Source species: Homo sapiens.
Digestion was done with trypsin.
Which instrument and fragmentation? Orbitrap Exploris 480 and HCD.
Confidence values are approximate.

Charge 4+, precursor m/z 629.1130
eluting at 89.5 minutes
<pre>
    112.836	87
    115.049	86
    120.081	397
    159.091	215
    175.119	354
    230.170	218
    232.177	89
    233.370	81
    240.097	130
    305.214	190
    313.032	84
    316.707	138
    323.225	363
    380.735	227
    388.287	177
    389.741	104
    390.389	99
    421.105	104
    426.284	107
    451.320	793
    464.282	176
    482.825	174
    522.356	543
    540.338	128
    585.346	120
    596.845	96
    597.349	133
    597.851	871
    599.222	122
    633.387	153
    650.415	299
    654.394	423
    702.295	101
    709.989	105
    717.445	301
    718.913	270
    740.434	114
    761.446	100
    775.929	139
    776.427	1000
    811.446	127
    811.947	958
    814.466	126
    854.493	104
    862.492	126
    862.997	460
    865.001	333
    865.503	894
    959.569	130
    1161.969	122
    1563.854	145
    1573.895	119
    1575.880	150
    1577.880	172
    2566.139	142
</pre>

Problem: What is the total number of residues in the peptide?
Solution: 14 amino acid residues.

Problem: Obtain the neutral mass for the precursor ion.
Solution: Neutral mass = 4 × (m/z − 1.00728) = 2512.423 Da.

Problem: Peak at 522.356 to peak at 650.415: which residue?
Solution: Subtraction gives 128.059, which matches the residue mass of glutamine (Q) (128.059).

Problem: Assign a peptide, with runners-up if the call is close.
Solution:
1) (tmtpro)-NK(tmtpro)LN(deam)DLEDALQQAK(tmtpro), 0.98

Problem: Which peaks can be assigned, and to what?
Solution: 776.427: b8 2+; 811.947: b9 2+; 597.851: b5 2+; 451.320: y1; 522.356: y2; 654.394: b6 2+; 650.415: y3; 718.913: b7 2+; 305.214: tag ion; 482.825: b3 2+; 633.387: y3-NH3; 540.338: b4 2+; 426.284: b2 2+; 389.741: y4 2+; 761.446: y4-NH3